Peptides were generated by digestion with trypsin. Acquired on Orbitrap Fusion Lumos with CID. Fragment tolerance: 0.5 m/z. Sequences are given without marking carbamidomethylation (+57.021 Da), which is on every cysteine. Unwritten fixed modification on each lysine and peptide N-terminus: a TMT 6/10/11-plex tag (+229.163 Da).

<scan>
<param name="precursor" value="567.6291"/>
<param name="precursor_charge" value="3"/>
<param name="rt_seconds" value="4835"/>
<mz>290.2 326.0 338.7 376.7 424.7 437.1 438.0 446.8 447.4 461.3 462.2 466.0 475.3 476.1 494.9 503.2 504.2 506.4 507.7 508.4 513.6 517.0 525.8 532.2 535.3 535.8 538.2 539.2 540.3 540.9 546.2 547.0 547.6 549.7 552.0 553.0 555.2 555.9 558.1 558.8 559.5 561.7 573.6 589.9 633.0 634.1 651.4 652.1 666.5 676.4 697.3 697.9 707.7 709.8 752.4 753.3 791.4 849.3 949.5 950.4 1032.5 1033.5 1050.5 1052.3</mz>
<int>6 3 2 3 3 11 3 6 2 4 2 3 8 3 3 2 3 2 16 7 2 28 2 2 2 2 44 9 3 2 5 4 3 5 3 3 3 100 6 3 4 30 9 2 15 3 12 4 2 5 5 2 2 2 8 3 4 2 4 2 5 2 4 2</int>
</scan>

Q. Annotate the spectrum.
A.
mz,ion
290.2,y2
376.7,y6++
437.1,y3
438.0,y3 isotope
475.3,b7++
517.0,b8-H2O++
538.2,y4
539.2,y4 isotope
561.7,p-H2O+++
573.6,b9-H2O++
633.0,b10++
651.4,y5
676.4,b4
752.4,y6
753.3,y6 isotope
791.4,b5
949.5,b7
950.4,b7 isotope
1050.5,b8

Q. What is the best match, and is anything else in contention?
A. YIGLDGTTITM[+15.9949]DR, 99%

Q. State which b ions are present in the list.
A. b4, b5, b7, b8 and b10.

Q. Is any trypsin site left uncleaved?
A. No missed sites.

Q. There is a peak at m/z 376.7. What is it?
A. m/z: 376.7 | Ion: y6++ | Description: the last 6 residues (TITMDR), charge 2+

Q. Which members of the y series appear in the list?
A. y2, y3, y4, y5 and y6.